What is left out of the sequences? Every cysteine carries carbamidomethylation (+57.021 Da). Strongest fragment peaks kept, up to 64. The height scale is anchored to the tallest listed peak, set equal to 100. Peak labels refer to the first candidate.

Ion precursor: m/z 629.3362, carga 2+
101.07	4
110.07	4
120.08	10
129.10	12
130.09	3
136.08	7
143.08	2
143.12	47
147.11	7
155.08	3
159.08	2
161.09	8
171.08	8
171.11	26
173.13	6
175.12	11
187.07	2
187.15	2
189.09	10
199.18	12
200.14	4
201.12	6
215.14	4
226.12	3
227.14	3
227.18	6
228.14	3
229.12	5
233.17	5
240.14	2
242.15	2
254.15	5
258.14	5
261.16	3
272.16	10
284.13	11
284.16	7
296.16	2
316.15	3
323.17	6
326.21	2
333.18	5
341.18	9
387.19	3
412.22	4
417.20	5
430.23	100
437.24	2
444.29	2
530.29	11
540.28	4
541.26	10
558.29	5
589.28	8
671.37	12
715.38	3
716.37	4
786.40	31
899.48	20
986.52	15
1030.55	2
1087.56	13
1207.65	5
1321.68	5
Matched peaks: 101.07 [immonium Q], 129.10 [y1-H2O], 130.09 [y1-NH3], 143.12 [a2], 147.11 [y1], 155.08 [internal PG], 159.08 [internal GE-CO], 161.09 [internal TS-CO], 171.08 [internal TS-H2O], 171.11 [b2], 173.13 [internal SL-CO], 187.07 [internal GE], 187.15 [internal IT-CO], 189.09 [internal TS], 201.12 [internal SL], 215.14 [internal IT], 226.12 [internal QP], 229.12 [internal LD], 242.15 [internal LQ], 254.15 [b3-H2O], 258.14 [y2-H2O], 272.16 [b3], 284.13 [internal PGE], 316.15 [y3-NH3], 333.18 [y3], 341.18 [b4-H2O], 412.22 [y4-H2O], 417.20 [internal TSLD], 430.23 [y4], 540.28 [y5-H2O], 541.26 [y5-NH3], 558.29 [y5], 671.37 [y6], 786.40 [y7], 899.48 [y8], 986.52 [y9], 1087.56 [y10]
Proposed peptide: GITSLDLQPGEK
ID confidence: near certain
Modifications: none | Molecular formula: C54H92N14O20 | Precursor mass error: -2.7 ppm | Intensity explained: 76% | Protein match: Rieske domain-containing protein (SMACR_09295, A0A8S9A1D5) | Residues: 63-74 | Taxon: Sordaria macrospora | Observed mass: 1256.658 Da | Order not shown by the fragments: G1-I2, G10-E11

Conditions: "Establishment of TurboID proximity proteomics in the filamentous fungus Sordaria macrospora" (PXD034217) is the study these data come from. The sample originates from Sordaria macrospora. The digest was prepared with trypsin. Tandem mass spectra were obtained on Q Exactive HF. Fragment peaks have been charge-reduced to 1+ wherever their charge could be determined.